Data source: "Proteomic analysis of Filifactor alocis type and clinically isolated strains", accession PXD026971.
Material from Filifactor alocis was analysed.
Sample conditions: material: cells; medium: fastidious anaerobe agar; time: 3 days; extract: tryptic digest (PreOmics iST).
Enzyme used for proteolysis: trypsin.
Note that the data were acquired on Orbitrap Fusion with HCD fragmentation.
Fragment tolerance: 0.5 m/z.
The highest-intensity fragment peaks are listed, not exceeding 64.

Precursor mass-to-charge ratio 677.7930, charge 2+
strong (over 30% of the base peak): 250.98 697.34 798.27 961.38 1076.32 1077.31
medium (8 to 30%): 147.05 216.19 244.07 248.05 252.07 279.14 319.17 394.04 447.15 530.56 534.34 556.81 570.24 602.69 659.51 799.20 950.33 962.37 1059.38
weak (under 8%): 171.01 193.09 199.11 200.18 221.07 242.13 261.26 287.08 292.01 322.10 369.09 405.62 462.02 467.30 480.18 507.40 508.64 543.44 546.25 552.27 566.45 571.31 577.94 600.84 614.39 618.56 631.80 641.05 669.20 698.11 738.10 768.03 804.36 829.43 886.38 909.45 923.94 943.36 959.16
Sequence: DYDYTYSQATK - confident
Molecular formula: C60H83N13O23; Error: -0.8 ppm; Share of listed intensity explained: 56%; Bonds covered: 9 of 10; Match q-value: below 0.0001; Residues whose order the peaks leave open: D1-Y2
Labelled peaks:
147.05 → y1+
248.05 → y2+
250.98 → a2+
279.14 → b2+
319.17 → y3+
394.04 → b3+
447.15 → y4+
534.34 → y5+
697.34 → y6+
798.27 → y7+
799.20 → y7+ 13C
943.36 → y8-H2O+
961.38 → y8+
962.37 → y8+ 13C
1059.38 → y9-NH3+
1076.32 → y9+
1077.31 → y9+ 13C